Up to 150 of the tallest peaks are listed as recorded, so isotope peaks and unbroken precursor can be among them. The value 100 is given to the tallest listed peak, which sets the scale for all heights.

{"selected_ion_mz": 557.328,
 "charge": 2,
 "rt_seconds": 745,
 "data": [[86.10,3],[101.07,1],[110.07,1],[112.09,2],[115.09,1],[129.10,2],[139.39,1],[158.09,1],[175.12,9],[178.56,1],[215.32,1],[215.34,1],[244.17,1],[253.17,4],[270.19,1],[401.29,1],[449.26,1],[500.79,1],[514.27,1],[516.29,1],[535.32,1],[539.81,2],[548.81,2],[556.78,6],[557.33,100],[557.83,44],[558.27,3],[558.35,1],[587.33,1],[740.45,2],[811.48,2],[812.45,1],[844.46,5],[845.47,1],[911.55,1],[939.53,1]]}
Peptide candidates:
#1 IRGTVAAAAQR, probability 99%
Modified residues: none; Formula: C46H84N18O14; Bond coverage: 7 of 10; From protein: Holo-[acyl-carrier-protein] synthase (acpS, Q0RRN3); Protein positions: 83-93; Organism: Frankia alni; Order not shown by the fragments: G3-V5
Interpreted peaks:
86.10,immonium L/I
101.07,immonium Q
112.09,immonium R-NH3
158.09,y1-NH3
175.12,y1
253.17,b2-NH3
270.19,b2
500.79,y10^2
516.29,y5
548.81,precursor-NH3^2
557.33,precursor^2
557.83,precursor^2 M+1
587.33,y6
740.45,b8
811.48,b9
844.46,y9
845.47,y9 M+1
939.53,b10

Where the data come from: Source organism: Frankia alni ACN14a. Sample details: strain: ACN14a. For digestion, trypsin was used. Instrument: Q Exactive.